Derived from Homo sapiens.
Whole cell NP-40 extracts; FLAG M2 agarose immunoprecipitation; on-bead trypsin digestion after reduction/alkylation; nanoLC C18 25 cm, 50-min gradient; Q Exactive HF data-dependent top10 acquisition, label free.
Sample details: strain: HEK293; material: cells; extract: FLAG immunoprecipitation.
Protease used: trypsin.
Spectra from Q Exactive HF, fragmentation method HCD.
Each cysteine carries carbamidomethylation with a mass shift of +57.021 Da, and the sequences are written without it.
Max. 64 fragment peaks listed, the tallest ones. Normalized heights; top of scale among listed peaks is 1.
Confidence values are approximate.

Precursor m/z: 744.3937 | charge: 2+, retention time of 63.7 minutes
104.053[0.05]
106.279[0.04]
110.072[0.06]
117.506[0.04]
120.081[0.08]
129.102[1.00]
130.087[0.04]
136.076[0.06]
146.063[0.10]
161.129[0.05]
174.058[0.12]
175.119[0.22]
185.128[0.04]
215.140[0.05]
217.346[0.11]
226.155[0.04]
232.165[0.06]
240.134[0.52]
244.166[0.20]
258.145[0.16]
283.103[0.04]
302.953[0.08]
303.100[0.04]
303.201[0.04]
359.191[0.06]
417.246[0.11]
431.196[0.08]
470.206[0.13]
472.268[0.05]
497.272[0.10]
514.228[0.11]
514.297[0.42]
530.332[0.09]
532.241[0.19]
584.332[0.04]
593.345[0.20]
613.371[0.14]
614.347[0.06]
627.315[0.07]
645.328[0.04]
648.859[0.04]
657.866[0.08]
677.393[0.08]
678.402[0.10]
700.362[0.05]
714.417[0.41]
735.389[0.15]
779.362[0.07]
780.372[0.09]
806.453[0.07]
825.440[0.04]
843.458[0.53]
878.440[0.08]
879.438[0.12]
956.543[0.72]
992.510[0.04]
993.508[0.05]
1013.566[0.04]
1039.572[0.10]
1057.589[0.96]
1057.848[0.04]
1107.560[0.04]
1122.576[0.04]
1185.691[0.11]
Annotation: [(175.119, "y(1) +R"), (417.246, "y(3) +LE"), (514.297, "y(4) +P"), (613.371, "y(5) +V"), (714.417, "y(6) +T"), (843.458, "y(7) +E"), (956.543, "y(8) +L"), (1057.589, "y(9) +T"), (1185.691, "y(10) +K"), (593.345, "y(10)^2+"), (657.866, "y(11)^2+ +E"), (174.058, "b(1) +(ac)-M"), (303.100, "b(2) +E"), (431.196, "b(3) +K"), (532.241, "b(4) +T"), (645.328, "b(5) +L"), (497.272, "y(4)-NH3"), (825.440, "y(7)-H2O"), (1039.572, "y(9)-H2O"), (648.859, "y(11)-H2O^2+"), (514.228, "b(4)-H2O"), (627.315, "b(5)-H2O"), (146.063, "a(1)"), (735.389, "prec-H2O^2+"), (215.140, "internal-TL"), (240.134, "internal-EK-H2O"), (258.145, "internal-EK"), (359.191, "internal-EKT"), (104.053, "immonium M")]
Rank 1: (ac)-MEKTLETVPLER
Confidence: 99%
Could also be: none in contention
Mods: acetylation on the N-terminus; Calculated monoisotopic mass: 1486.7701 Da; Error: +1.8 ppm; Matched intensity: 65%; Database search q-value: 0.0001; Species: Homo sapiens; Order taken from the database: L10-E11